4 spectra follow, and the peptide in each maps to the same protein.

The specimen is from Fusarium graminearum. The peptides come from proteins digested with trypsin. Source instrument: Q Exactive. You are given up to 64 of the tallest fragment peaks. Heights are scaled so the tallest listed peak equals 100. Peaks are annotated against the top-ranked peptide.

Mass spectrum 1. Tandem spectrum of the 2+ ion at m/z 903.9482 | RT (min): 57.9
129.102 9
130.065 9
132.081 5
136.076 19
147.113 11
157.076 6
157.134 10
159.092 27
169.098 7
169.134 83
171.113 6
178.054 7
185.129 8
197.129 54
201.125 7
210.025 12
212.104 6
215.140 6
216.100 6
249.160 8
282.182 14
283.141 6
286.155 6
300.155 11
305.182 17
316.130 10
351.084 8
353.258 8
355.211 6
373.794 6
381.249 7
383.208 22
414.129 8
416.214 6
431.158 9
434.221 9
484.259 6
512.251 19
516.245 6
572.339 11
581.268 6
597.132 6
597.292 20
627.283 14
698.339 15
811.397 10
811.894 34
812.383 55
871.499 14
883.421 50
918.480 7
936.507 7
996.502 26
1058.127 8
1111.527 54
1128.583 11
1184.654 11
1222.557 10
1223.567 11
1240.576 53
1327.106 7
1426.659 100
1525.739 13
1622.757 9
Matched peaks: y1 at 147.113 | y3 at 305.182 | y4 at 434.221 | y5 at 597.292 | y6 at 698.339 | y7 at 812.383 | y8 at 883.421 | y9 at 996.502 | y10 at 1111.527 | y11 at 1240.576 | y12 at 1426.659 | y13 at 1525.739 | y14 at 1622.757 | y14^2 at 811.894 | b2 at 185.129 | b3 at 282.182 | b4 at 381.249 | b7 at 811.397 | y1-H2O at 129.102 | y2-NH3 at 201.125 | y4-H2O at 416.214 | y11-H2O at 1222.557 | y11-NH3 at 1223.567 | a2 at 157.134 | a4 at 353.258 | AP internal at 169.098 | PV-CO internal at 169.134 | PV internal at 197.129 | NT internal at 216.100 | VW internal at 286.155 | DLA internal at 300.155 | WE internal at 316.130 | PVW internal at 383.208 | WED internal at 431.158 | PVWE internal at 512.251 | PVWED internal at 627.283 | immonium Y at 136.076 | immonium W at 159.092
Leading candidate: LAPVWEDLANTYESAK (prob. 99%)

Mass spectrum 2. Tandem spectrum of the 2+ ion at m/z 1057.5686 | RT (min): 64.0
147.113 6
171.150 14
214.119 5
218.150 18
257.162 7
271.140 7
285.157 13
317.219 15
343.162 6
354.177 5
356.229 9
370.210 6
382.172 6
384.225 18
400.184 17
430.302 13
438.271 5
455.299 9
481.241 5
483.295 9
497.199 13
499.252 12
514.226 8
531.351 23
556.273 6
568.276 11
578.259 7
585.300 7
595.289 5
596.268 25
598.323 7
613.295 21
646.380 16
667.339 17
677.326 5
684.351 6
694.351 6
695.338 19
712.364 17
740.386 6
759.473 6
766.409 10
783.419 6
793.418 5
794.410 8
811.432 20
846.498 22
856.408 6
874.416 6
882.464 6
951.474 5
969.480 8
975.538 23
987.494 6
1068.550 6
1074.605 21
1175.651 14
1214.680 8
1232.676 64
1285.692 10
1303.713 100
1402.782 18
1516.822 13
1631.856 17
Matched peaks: y1 at 147.113 | y2 at 218.150 | y3 at 317.219 | y4 at 430.302 | y5 at 531.351 | y6 at 646.380 | y8 at 846.498 | y9 at 975.538 | y10 at 1074.605 | y11 at 1175.651 | y12 at 1232.676 | y13 at 1303.713 | y14 at 1402.782 | y15 at 1516.822 | y16 at 1631.856 | b5 at 370.210 | b6 at 483.295 | b7 at 598.323 | b8 at 712.364 | b9 at 811.432 | b10 at 882.464 | y13-H2O at 1285.692 | b8-H2O at 694.351 | b8-NH3 at 695.338 | b9-H2O at 793.418 | b9-NH3 at 794.410 | a2 at 171.150 | a6 at 455.299 | NV internal at 214.119 | VGGG internal at 271.140 | NVA internal at 285.157 | LDN internal at 343.162 | GLDN internal at 400.184
Leading candidate: VVGGGLDNVAGTVESLDTLVAK (prob. 99%)

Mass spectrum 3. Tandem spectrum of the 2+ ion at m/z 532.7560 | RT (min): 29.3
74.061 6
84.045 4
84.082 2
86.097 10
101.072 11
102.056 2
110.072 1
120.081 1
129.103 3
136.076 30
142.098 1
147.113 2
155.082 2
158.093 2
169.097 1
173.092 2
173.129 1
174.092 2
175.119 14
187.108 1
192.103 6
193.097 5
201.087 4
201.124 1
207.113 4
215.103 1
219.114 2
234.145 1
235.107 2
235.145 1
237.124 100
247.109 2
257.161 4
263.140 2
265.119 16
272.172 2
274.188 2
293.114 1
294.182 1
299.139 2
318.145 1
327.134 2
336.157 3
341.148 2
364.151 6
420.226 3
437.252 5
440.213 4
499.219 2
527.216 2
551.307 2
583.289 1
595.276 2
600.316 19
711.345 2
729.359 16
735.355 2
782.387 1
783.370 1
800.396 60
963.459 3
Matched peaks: y1 at 175.119 | y2 at 274.188 | y3 at 437.252 | y4 at 600.316 | y5 at 729.359 | y6 at 800.396 | y7 at 963.459 | b2 at 265.119 | b3 at 336.157 | y1-NH3 at 158.093 | y2-NH3 at 257.161 | y3-NH3 at 420.226 | y4-NH3 at 583.289 | y5-H2O at 711.345 | y6-H2O at 782.387 | y6-NH3 at 783.370 | b2-H2O at 247.109 | b3-H2O at 318.145 | a1 at 74.061 | a2 at 237.124 | AE-CO internal at 173.092 | AE internal at 201.087 | YA-CO internal at 207.113 | YA internal at 235.107 | YV-CO internal at 235.145 | YV internal at 263.140 | EY internal at 293.114 | YY-CO internal at 299.139 | YY internal at 327.134 | YAE internal at 364.151 | YAEY internal at 527.216 | immonium E-H2O at 84.045 | immonium E at 102.056 | immonium Y at 136.076
Leading candidate: TYAEYYVR (prob. 99%)

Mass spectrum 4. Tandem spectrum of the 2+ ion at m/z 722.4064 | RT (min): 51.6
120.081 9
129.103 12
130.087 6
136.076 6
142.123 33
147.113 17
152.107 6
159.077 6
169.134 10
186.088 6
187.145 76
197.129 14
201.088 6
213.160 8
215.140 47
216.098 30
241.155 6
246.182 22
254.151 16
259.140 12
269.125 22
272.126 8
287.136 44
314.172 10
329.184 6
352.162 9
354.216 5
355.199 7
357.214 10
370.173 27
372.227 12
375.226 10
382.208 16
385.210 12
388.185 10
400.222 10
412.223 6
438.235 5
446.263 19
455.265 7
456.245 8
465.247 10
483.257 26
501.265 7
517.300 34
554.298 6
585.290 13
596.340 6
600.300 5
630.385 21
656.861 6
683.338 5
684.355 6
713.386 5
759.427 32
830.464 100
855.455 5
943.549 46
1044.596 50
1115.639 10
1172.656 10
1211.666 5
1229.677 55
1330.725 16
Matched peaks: y1 at 147.113 | y2 at 246.182 | y3 at 375.226 | y4 at 446.263 | y5 at 517.300 | y6 at 630.385 | y7 at 759.427 | y8 at 830.464 | y9 at 943.549 | y10 at 1044.596 | y11 at 1115.639 | y12 at 1172.656 | y13 at 1229.677 | y14 at 1330.725 | b2 at 215.140 | b4 at 329.184 | b5 at 400.222 | b6 at 501.265 | y1-H2O at 129.103 | y1-NH3 at 130.087 | y3-H2O at 357.214 | y13-H2O at 1211.666 | y14-H2O^2 at 656.861 | b2-H2O at 197.129 | b3-H2O at 254.151 | b5-H2O at 382.208 | b6-H2O at 483.257 | b7-H2O at 596.340 | a2 at 187.145 | a5 at 372.227 | TG internal at 159.077 | GGA internal at 186.088 | AE internal at 201.088 | TGG internal at 216.098 | AAE internal at 272.126 | TGGA internal at 287.136 | IAE internal at 314.172 | AEIA internal at 385.210
Leading candidate: ITGGATIAEIAAEVK (prob. 99%)

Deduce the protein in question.
protein disulfide-isomerase (FUG_LOCUS122192, A0A2H3HTR9, Gibberella zeae).

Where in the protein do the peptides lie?
LAPVWEDLANTYESAK (56-71), VVGGGLDNVAGTVESLDTLVAK (255-276), ITGGATIAEIAAEVK (277-291), TYAEYYVR (304-311).

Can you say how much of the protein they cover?
Sequence coverage: 61/380 residues, 16%.